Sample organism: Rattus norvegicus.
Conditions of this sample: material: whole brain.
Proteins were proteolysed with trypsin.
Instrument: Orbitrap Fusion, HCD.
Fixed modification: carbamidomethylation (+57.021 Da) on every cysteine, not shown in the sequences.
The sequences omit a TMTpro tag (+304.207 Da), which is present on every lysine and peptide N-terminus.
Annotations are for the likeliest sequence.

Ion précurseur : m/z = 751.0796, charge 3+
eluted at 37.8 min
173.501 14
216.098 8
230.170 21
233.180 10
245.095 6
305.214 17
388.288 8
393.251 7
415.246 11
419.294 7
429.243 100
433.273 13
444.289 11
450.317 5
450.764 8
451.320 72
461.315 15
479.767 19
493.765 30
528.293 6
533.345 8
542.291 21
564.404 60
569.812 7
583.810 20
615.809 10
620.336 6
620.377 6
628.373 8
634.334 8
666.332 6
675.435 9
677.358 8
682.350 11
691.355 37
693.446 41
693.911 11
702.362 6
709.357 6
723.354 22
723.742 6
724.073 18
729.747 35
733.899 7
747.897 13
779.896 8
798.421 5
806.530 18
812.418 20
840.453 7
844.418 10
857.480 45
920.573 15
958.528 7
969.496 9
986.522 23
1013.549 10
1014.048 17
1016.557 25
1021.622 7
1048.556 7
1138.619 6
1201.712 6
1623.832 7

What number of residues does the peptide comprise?
Peptide length = 14 residues.

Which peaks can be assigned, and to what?
- 216.098: TN internal
- 245.095: PM[Oxidation] internal
- 305.214: intact tag
- 429.243: b5^2+
- 451.320: y1
- 461.315: b1
- 493.765: b6^2+
- 542.291: b7^2+
- 564.404: y2
- 615.809: b8^2+
- 628.373: b3-NH3
- 666.332: b9^2+
- 675.435: y3-H2O
- 693.446: y3
- 723.354: b10^2+
- 729.747: parent-CH4SO^3+
- 779.896: b11^2+
- 806.530: y4
- 840.453: b5-NH3
- 844.418: b12^2+
- 857.480: b5
- 920.573: y5
- 958.528: a6
- 969.496: b6-NH3
- 986.522: b6
- 1021.622: y6
- 1201.712: y8-CH4SO
- 1623.832: b12-CH4SO

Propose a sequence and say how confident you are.
#1 RPSPDEPM[Oxidation]TNLELK - confident, 99%